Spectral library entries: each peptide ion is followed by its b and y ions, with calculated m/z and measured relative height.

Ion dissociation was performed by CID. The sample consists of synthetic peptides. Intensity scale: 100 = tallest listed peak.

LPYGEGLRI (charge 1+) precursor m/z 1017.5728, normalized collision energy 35
458.3085 14 y4
560.2715 2 b5
617.2930 2 b6
644.3726 4 y6
730.3770 2 b7
807.4359 7 y7
886.4781 20 b8
904.4887 100 y8

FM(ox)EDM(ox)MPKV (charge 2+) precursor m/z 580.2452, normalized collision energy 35
246.1812 9 y2
295.1111 28 b2
343.2340 44 y3
424.1537 7 b3
433.1933 4 y7 2+
474.2745 12 y4
506.7110 27 y8 2+
521.7057 26 b8 2+
539.1806 23 b4
621.3099 18 y5
686.2160 9 b5
736.3368 18 y6
817.2565 37 b6
865.3794 100 y7
914.3093 6 b7
1012.4148 4 y8

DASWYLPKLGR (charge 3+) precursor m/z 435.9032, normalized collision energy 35
187.0713 15 b2
274.1034 4 b3
285.6897 3 y5 2+
342.2318 4 y6 2+
345.2245 3 y3
423.7634 63 y7 2+
516.8031 24 y8 2+
560.3191 100 y9 2+
623.2460 2 b5

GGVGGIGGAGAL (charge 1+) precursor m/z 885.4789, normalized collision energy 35
328.1616 2 b5
388.2191 2 y5
441.2456 7 b6
445.2405 35 y6
498.2671 7 b7
555.2885 6 b8
558.3246 12 y7
615.3461 14 y8
626.3256 28 b9
672.3675 45 y9
683.3471 25 b10
754.3842 100 b11
771.4359 12 y10
828.4574 5 y11

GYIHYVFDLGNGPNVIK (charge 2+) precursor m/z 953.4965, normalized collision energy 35
471.2350 16 b4
554.7767 5 b9 2+
570.3610 8 y5
627.3824 15 y6
634.2984 48 b5
733.3668 59 b6
741.4254 17 y7
774.3675 2 b14 2+
786.9121 60 y14 2+
798.4468 46 y8
823.9017 13 b15 2+
843.4541 12 y15 2+
880.4352 40 b7
911.5309 55 y9
924.9858 3 y16 2+
995.4622 44 b8
1026.5579 37 y10
1108.5463 45 b9
1165.5676 17 b10
1173.6262 95 y11
1272.6947 100 y12
1279.6106 18 b11
1336.6321 11 b12
1435.7579 71 y13
1547.7278 3 b14
1572.8169 11 y14
1646.7961 13 b15
1759.8802 6 b16

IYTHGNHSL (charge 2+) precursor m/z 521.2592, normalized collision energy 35
219.1339 6 y2
277.1547 13 b2
332.6617 6 y6 2+
343.6665 2 b6 2+
356.1928 5 y3
378.2024 9 b3
383.1855 42 y7 2+
412.1959 21 b7 2+
455.7119 100 b8 2+
464.7172 43 y8 2+
470.2358 4 y4
515.2612 5 b4
527.2573 6 y5
572.2827 2 b5
664.3162 20 y6
686.3256 4 b6
765.3638 39 y7
823.3846 13 b7
910.4166 1 b8
928.4272 3 y8

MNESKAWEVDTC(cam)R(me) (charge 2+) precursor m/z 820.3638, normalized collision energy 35
246.0907 4 b2
331.1523 3 b6 2+
349.1653 1 y2
375.1333 7 b3
397.1791 2 y6 2+
450.2129 28 y3
462.1653 8 b4
490.2187 2 y7 2+
525.7373 2 y8 2+
538.2475 1 b9 2+
565.2399 26 y4
590.2603 21 b5
595.7610 1 b10 2+
633.3008 17 y10 2+
646.2848 3 b11 2+
661.2974 22 b6
664.3083 28 y5
697.8221 9 y11 2+
726.3001 1 b12 2+
754.8436 10 y12 2+
793.3509 55 y6
847.3767 15 b7
976.4193 10 b8
979.4302 87 y7
1050.4673 100 y8
1075.4877 10 b9
1178.5623 15 y9
1190.5146 24 b10
1265.5942 12 y10
1394.6368 4 y11
1451.5930 1 b12

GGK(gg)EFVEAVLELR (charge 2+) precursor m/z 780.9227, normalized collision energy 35
288.2030 16 y2
357.1881 24 b3
417.2456 26 y3
466.7272 2 b8 2+
486.2307 26 b4
516.2615 1 b9 2+
530.3297 73 y4
538.3110 2 y9 2+
602.8323 5 y10 2+
629.3981 35 y5
633.2991 42 b5
637.3248 3 b11 2+
693.8668 2 b12 2+
700.4352 51 y6
723.9012 100 y11 2+
732.3675 53 b6
752.4119 38 y12 2+
829.4778 87 y7
861.4101 24 b7
928.5462 66 y8
932.4472 19 b8
1031.5156 50 b9
1075.6146 79 y9
1144.5997 24 b10
1204.6572 47 y10
1273.6423 18 b11
1386.7263 11 b12

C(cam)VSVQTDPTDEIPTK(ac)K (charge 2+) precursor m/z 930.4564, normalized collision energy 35
317.2183 3 y2
347.1384 4 b3
418.2660 4 y3
446.2068 3 b4
515.3188 100 y4
574.2654 8 b5
628.4028 10 y5
675.3130 4 b6
707.8566 3 y12 2+
757.4454 11 y6
790.3400 31 b7
800.9069 8 y14 2+
857.4036 1 b15 2+
872.4724 5 y7
887.3928 2 b8
973.5201 3 y8
988.4404 3 b9
1070.5729 76 y9
1103.4674 7 b10
1185.5997 37 y10
1232.5100 8 b11
1286.6475 44 y11
1345.5940 94 b12
1414.7061 27 y12
1442.6467 2 b13
1513.7744 6 y13
1543.6945 2 b14
1600.8065 11 y14
1713.8000 7 b15

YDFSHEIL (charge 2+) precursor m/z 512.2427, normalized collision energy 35
245.1860 4 y2
279.0975 29 b2
373.1976 4 y6 2+
374.2286 1 y3
390.1534 7 b6 2+
426.1660 6 b3
446.6954 51 b7 2+
598.3195 12 y5
650.2569 5 b5
745.3879 49 y6
779.2995 16 b6
860.4149 7 y7
892.3835 100 b7

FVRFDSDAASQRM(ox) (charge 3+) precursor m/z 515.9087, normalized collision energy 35
166.0532 3 y1
225.6101 2 y3 2+
247.1441 2 b2
269.1261 20 y4 2+
304.6447 21 y5 2+
322.1544 13 y2
340.1632 8 y6 2+
376.6899 2 b6 2+
397.6767 2 y7 2+
403.2452 2 b3
434.2034 24 b7 2+
441.1927 2 y8 2+
450.2129 30 y3
469.7220 69 b8 2+
498.7062 9 y9 2+
505.2405 68 b9 2+
537.2449 100 y4
548.7565 20 b10 2+
608.2820 37 y5
612.7858 11 b11 2+
650.2910 7 y11 2+
665.3406 7 b5
679.3192 5 y6
690.8364 16 b12 2+
699.8251 3 y12 2+
752.3726 6 b6
867.3995 21 b7
938.4366 21 b8
1009.4738 9 b9

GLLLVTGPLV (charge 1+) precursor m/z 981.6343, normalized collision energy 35
328.2231 4 y3
385.2445 2 y4
397.2809 4 b4
486.2922 16 y5
496.3493 8 b5
585.3607 6 y6
597.3970 9 b6
654.4185 20 b7
698.4447 3 y7
751.4713 16 b8
811.5287 4 y8
864.5553 100 b9

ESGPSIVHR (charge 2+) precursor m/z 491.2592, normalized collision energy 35
175.1190 13 y1
312.1779 40 y2
354.7112 27 y6 2+
383.2219 93 y7 2+
411.2463 100 y3
426.7379 40 y8 2+
524.3303 13 y4
611.3624 13 y5
708.4152 20 y6
765.4366 13 y7
807.3995 13 b8